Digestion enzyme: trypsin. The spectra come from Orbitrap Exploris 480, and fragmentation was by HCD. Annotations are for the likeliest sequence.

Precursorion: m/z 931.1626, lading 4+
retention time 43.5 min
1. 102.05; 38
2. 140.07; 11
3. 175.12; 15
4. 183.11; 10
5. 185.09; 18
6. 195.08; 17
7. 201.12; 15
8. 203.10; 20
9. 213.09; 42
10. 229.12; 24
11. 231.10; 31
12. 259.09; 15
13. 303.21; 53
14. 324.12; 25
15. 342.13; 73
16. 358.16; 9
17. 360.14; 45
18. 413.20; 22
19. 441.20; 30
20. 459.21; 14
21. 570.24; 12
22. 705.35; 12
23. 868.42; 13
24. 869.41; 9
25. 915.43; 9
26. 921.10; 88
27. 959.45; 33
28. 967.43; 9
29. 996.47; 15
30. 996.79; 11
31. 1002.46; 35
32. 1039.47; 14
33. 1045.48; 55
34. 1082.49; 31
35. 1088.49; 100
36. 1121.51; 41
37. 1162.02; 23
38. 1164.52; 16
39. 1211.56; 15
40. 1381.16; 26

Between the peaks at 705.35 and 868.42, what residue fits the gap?
Difference 163.07, in line with tyrosine (Y) (residue mass 163.06).

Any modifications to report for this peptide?
Yes, list carbamidomethylation on C14 and carbamidomethylation on C18.

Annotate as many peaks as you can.
102.05 = a1; 175.12 = y1; 183.11 = VT-H2O internal; 201.12 = VT internal; 203.10 = a2; 213.09 = b2-H2O; 229.12 = EV internal; 231.10 = b2; 259.09 = EE internal; 303.21 = y2; 342.13 = b3-H2O; 358.16 = EVE internal; 360.14 = b3; 441.20 = b4-H2O; 459.21 = b4; 570.24 = b5-H2O; 705.35 = y6; 868.42 = y7; 921.10 = y22^3+; 959.45 = y23^3+; 967.43 = y15^2+; 996.47 = y8; 1002.46 = y24^3+; 1045.48 = y25^3+; 1088.49 = y26^3+; 1121.51 = y27^3+; 1162.02 = y18^2+; 1164.52 = y28^3+; 1211.56 = y19^2+; 1381.16 = y22^2+

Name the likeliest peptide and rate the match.
ETEVEEEDPELVTC[Carbamidomethyl]KHQC[Carbamidomethyl]QQQQQYTEGDKR 0.99

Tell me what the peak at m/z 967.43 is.
mz=967.43; ion=y15^2+; description=the last 15 residues (HQCQQQQQYTEGDKR), charge 2+

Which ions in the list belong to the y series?
y1, y2, y6, y7, y8, y15, y18, y19, y22, y23, y24, y25, y26, y27 and y28.

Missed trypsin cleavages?
Missed cleavage count: 2; located after K15 and K29.